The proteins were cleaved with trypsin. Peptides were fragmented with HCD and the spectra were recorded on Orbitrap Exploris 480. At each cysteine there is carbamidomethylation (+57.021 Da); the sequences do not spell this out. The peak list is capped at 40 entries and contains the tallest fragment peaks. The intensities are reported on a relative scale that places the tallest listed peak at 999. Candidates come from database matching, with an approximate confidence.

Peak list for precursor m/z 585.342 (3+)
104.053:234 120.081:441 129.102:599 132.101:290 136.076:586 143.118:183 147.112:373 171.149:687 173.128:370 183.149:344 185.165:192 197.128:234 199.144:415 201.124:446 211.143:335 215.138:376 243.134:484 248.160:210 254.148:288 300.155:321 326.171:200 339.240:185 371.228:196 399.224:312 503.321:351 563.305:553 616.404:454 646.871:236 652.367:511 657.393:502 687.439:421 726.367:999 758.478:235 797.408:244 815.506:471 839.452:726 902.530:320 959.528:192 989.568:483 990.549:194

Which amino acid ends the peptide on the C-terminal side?
Lysine, i.e. K.

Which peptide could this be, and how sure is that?
1. LEGVPVGISSGAALTAAIK, confident, 99%

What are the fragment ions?
129.102 (y_1-H2O+), 147.112 (y_1+), 215.138 (a_2+), 243.134 (b_2+), 254.148 (internal GVP), 300.155 (b_3+), 371.228 (y_8-NH3++), 399.224 (b_4+), 503.321 (y_5+), 616.404 (y_6+), 652.367 (b_7+), 687.439 (y_7+), 758.478 (y_8+), 815.506 (y_9+), 902.530 (y_10+), 989.568 (y_11+)